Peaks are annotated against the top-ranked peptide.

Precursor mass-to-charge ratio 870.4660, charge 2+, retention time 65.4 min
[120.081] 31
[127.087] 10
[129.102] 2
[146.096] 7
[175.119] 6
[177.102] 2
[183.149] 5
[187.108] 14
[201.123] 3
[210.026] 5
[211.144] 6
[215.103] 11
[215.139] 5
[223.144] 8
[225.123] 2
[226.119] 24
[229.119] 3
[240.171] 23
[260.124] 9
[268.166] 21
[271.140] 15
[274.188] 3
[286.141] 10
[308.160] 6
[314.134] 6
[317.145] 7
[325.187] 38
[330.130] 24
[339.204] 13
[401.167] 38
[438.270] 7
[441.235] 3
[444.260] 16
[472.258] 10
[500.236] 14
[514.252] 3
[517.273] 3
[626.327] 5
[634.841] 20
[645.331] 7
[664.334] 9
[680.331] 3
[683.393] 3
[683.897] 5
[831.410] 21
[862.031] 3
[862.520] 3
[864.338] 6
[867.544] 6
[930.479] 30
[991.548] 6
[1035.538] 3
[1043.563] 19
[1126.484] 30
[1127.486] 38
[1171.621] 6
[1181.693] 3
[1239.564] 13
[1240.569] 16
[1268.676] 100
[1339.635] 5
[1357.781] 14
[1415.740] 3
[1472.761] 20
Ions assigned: 175.119: y1+ +R, 274.188: y2+ +V, 517.273: y4+ +NE, 645.331: y5+ +Q, 831.410: y6+ +W, 930.479: y7+ +V, 1043.563: y8+ +I, 1171.621: y9+ +Q, 1268.676: y10+ +P, 634.841: y10++, 1415.740: y11+ +F, 1472.761: y12+ +G, 268.166: b2+ +(+26.02)-QL, 325.187: b3+ +G, 472.258: b4+ +F, 626.327: y10-NH3++, 308.160: b3-NH3+, 127.087: a1+, 240.171: a2+, 444.260: a4+, 201.123: internal EV-CO, 226.119: internal PQ, 229.119: internal EV, 339.204: internal PQI, 438.270: internal PQIV, 120.081: imm(F)
Top candidate: (+26.02)-QLGFPQIVWQNEVR 90%
Monoisotopic mass: 1738.9155 Da | Explained intensity: 55% | Cleavages seen: 11 of 13 | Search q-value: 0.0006 | From protein: Phycobilisome rod-core linker polypeptide CpcG (cpcG, P73093) | Protein positions: 188-201 | Species: Synechocystis sp.

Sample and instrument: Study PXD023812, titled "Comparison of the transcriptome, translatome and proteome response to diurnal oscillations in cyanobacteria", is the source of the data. The material is from Synechocystis sp. PCC 6803 substr. GT-I. Recorded for this sample: strain: PCC 6803 substrain GT-I; material: cells; medium: BG-11; setting: turbidostat photobioreactor, artificial day-night light regime, 7% CO2. Protease for the digest: trypsin. Instrument and fragmentation method: Q Exactive HF, HCD.